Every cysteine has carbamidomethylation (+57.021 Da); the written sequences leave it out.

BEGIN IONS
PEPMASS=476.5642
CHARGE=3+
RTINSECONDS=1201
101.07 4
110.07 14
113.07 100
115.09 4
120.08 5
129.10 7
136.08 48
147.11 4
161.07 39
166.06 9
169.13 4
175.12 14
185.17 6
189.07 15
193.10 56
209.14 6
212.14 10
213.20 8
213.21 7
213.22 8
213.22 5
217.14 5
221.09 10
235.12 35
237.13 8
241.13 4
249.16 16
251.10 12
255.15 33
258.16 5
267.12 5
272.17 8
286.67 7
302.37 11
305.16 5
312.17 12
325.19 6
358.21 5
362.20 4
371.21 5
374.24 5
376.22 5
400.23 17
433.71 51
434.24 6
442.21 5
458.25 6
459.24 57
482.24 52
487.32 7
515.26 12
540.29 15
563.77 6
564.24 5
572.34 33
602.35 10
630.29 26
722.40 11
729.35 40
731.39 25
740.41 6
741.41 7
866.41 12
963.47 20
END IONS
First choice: GMIYPHVDDQPR, probability 99%
Explained intensity: 46%; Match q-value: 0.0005; Protein: Phosphatidylglycerol--prolipoprotein diacylglyceryl transferase (lgt, Q5ZRL2); Species: Legionella pneumophila; Residues the ladder does not order: G1-M2
Fragment matches: 101.07 [Imm-Q], 110.07 [Imm-H], 136.08 [Imm-Y], 161.07 [a2], 175.12 [y1], 189.07 [b2], 209.14 [int HV-CO], 235.12 [int PH], 237.13 [int HV], 255.15 [y2-NH3], 272.17 [y2], 400.23 [y3], 433.71 [y7(2+)], 482.24 [y8(2+)], 515.26 [y4], 563.77 [y9(2+)], 564.24 [int PHVDD], 630.29 [y5], 729.35 [y6], 866.41 [y7], 963.47 [y8]

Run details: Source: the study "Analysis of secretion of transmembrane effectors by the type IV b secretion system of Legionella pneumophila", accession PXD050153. Species of origin: Legionella pneumophila. The enzyme used for digestion was trypsin. Instrument = Q Exactive; fragmentation = HCD.